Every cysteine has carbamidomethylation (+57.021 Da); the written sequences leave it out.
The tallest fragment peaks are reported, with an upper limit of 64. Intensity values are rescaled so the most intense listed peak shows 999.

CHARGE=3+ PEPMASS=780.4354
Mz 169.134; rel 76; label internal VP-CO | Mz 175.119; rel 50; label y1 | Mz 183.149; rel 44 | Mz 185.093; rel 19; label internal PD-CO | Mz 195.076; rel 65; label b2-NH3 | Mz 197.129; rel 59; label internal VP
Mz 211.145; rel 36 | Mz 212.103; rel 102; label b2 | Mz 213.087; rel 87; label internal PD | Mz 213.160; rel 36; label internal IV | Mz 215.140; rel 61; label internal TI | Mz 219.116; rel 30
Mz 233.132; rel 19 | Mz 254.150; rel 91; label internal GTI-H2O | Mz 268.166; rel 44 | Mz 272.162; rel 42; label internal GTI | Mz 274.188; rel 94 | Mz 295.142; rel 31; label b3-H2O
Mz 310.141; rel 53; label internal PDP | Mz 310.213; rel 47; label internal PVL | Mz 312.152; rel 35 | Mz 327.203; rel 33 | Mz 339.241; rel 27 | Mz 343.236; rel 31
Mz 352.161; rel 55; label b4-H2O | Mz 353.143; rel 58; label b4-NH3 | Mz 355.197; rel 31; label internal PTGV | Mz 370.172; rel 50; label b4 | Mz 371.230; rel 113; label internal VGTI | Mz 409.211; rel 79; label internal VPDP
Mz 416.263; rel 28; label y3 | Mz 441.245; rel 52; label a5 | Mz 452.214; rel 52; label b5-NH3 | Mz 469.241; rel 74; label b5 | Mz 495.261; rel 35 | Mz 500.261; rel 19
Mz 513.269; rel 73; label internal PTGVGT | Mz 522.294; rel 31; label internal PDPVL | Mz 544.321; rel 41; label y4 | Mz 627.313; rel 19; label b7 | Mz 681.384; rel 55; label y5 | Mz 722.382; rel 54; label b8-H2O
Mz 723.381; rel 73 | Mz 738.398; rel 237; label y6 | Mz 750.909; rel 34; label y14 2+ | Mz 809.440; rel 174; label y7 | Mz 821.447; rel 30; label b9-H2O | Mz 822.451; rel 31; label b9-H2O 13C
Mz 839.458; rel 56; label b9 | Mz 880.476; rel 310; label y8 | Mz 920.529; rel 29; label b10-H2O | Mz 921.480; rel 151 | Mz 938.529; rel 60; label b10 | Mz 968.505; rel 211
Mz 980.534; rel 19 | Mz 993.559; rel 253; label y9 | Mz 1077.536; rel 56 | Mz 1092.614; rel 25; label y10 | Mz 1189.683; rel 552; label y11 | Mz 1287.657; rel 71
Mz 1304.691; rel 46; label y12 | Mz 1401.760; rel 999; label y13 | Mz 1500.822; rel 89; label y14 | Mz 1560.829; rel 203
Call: NPTGVGTIVVPDPVLAAGHQIQR (99%)
Modified residues: none
Error: +3.7 ppm
Intensity explained: 79%
Backbone bonds with an ion: 17 of 22
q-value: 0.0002

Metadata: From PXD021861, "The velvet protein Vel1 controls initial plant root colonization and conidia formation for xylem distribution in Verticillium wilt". Species sampled: Verticillium dahliae JR2. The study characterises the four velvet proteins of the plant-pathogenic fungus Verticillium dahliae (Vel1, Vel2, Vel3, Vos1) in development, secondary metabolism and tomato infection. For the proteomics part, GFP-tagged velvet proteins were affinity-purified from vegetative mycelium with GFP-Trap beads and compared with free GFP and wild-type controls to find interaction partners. Experimental condition: strain: JR2; material: mycelium; medium: potato dextrose medium; time: 72 h growth; extract: GFP-Trap affinity pull-down. Peptides were generated by digestion with trypsin. Instrument = Q Exactive HF. Note that fragments of known charge are reported as if singly charged.